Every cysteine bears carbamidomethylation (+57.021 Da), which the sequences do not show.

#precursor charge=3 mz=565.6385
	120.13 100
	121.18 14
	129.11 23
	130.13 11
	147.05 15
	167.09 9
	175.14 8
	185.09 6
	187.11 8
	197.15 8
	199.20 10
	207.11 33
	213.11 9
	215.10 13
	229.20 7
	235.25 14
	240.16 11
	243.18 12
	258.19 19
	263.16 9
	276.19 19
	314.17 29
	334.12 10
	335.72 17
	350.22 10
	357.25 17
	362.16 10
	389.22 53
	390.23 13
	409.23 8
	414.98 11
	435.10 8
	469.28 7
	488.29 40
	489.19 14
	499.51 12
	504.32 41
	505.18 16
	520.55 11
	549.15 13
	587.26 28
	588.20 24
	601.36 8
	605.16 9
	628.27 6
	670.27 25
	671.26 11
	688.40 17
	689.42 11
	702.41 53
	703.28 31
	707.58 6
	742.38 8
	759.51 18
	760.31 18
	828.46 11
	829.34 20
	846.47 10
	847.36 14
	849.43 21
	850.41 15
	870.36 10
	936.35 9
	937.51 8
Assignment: KLDFPSASFDVVLEK
Estimated probability: 99%
Bond coverage: 10 of 14; Order not fixed by the main ion series: K1-D3, F4-P5, D10-V11
Labelled peaks: 120.13 is immonium F; 129.11 is y1-H2O+; 147.05 is y1+; 258.19 is y2-H2O+; 276.19 is y2+; 357.25 is b3+; 389.22 is y3+; 390.23 is y3+ iso1; 488.29 is y4+; 489.19 is y4+ iso1; 504.32 is b4+ or y9++; 587.26 is y5+ or y11-H2O++; 601.36 is b5+; 670.27 is b6-H2O+ or y12++; 688.40 is b6+; 702.41 is y6+; 703.28 is y6+ iso1; 742.38 is b7-NH3+; 759.51 is b7+; 828.46 is b8-H2O+; 846.47 is b8+; 849.43 is y7+; 850.41 is y7+ iso1

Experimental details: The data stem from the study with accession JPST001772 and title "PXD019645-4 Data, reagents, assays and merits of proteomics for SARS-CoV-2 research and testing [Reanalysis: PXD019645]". Digestion protease: trypsin. MS used: Orbitrap Fusion Lumos. Low-resolution MS/MS; allow 0.5 m/z on fragment masses.